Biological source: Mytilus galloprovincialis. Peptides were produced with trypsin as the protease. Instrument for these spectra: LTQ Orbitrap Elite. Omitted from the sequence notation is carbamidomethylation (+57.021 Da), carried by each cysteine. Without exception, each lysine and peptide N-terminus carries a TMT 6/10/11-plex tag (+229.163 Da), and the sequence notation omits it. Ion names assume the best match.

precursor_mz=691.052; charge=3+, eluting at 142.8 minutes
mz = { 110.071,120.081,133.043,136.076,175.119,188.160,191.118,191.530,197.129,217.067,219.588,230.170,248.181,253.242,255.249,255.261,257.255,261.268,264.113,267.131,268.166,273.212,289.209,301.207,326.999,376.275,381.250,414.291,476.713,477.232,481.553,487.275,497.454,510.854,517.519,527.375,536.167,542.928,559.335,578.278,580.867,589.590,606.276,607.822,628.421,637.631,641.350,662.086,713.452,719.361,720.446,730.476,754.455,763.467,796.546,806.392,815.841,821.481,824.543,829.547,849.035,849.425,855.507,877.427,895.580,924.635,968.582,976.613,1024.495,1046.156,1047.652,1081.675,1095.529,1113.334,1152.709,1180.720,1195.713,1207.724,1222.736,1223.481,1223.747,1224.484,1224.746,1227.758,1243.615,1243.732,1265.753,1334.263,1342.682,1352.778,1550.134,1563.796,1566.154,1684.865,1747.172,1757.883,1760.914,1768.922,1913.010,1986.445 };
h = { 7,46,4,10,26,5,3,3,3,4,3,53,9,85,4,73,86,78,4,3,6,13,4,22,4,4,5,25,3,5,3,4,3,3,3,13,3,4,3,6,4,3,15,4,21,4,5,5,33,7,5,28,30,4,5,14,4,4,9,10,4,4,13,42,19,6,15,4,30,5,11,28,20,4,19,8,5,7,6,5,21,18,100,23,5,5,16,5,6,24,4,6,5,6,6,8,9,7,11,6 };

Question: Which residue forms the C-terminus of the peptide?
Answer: Residue: arginine (R).

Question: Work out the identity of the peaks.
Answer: 175.119 y1 +R | 730.476 y4 +PTK | 829.547 y5 +V | 976.613 y6 +F | 1047.652 y7 +A | 1265.753 y9 +AF | 1352.778 y10 +S | 477.232 b2 +SC | 606.276 b3 +E | 719.361 b4 +L | 806.392 b5 +S | 877.427 b6 +A | 1024.495 b7 +F | 1095.529 b8 +A | 713.452 y4-NH3 | 289.209 a1 | 578.278 a3 | 120.081 immonium F | 133.043 immonium C(cam) | 230.170 intact tag

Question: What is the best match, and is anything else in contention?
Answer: SCELSAFAFVPTKR
Assignment confidence: very high, 99%
Could also be: none